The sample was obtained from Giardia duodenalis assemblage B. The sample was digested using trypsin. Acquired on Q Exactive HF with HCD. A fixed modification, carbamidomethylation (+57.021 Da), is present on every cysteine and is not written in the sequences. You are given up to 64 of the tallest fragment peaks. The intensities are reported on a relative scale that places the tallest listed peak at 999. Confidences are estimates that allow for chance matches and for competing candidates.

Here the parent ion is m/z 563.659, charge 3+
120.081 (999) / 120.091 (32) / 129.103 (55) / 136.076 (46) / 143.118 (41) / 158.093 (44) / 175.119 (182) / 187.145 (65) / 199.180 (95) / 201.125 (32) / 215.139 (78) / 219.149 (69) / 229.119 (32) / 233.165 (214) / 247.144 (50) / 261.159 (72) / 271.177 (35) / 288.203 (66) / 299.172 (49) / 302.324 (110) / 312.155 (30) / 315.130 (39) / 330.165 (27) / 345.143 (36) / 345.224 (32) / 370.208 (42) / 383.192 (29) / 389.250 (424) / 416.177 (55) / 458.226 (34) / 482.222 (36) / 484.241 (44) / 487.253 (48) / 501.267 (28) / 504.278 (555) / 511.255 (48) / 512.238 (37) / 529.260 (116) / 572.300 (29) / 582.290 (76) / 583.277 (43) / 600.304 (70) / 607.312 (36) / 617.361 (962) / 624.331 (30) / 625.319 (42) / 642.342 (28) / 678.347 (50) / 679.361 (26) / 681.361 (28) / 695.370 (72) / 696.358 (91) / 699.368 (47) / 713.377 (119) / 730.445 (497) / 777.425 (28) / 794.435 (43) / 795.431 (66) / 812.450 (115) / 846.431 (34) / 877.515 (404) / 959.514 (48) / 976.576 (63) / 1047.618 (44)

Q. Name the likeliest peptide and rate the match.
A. LTENALAVFIIDTLR, 0.99

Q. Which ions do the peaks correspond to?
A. 175.12 -> y1, 288.20 -> y2, 389.25 -> y3, 504.28 -> y4, 617.36 -> y5, 730.45 -> y6, 877.52 -> y7, 976.58 -> y8, 1047.62 -> y9, 215.14 -> b2, 458.23 -> b4, 529.26 -> b5, 642.34 -> b6, 713.38 -> b7, 812.45 -> b8, 959.51 -> b9, 158.09 -> y1-NH3, 271.18 -> y2-NH3, 487.25 -> y4-NH3, 511.26 -> b5-H2O, 512.24 -> b5-NH3, 624.33 -> b6-H2O, 625.32 -> b6-NH3, 695.37 -> b7-H2O, 696.36 -> b7-NH3, 794.44 -> b8-H2O, 795.43 -> b8-NH3, 187.15 -> a2, 501.27 -> a5, 201.13 -> internal-ID-CO, 219.15 -> internal-VF-CO, 229.12 -> internal-ID, 233.17 -> internal-FI-CO, 247.14 -> internal-VF, 261.16 -> internal-FI, 299.17 -> internal-NAL, 312.16 -> internal-IDT-H2O, 315.13 -> internal-ENA, 330.17 -> internal-IDT, 345.14 -> internal-TEN, 370.21 -> internal-NALA, 416.18 -> internal-TENA, 120.08 -> Imm-F